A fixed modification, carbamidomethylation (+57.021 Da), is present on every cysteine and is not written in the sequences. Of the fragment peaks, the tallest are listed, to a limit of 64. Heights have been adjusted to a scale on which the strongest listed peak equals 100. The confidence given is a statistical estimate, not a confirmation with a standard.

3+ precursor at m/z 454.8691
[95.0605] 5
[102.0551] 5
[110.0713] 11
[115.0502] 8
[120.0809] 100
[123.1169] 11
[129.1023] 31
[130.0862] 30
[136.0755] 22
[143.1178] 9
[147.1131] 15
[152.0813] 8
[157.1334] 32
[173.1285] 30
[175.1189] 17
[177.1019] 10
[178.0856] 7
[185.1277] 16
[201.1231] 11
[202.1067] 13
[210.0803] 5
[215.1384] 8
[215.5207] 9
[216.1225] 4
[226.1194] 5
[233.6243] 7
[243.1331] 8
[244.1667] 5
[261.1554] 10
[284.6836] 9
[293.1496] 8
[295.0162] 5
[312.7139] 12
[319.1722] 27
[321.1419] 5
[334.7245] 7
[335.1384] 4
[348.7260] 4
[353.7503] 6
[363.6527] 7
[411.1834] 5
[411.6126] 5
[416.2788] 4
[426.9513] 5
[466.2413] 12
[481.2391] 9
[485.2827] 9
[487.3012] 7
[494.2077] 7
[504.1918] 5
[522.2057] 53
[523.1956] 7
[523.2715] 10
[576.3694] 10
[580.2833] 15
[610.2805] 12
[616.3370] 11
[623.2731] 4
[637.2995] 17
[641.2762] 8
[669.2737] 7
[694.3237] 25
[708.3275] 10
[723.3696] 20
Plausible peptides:
1) [+42.0106]-HGGGGGGFGGGGFGSR | moderate
Measured neutral mass: 1361.585 Da
Annotation: 110.0713 is imm. H, 120.0809 is imm. F, 152.0813 is a1, 175.1189 is y1, 233.6243 is y4++, 319.1722 is y3, 335.1384 is b8++, 363.6527 is b9++, 466.2413 is y4, 494.2077 is a7, 504.1918 is b7-H2O, 522.2057 is b7, 580.2833 is y6, 637.2995 is y7, 641.2762 is a8, 669.2737 is b8, 694.3237 is y8

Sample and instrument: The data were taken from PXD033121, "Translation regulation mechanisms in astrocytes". The sample derives from Mus musculus. Enzyme used for proteolysis: trypsin. Instrument: Q Exactive HF; fragmentation: HCD.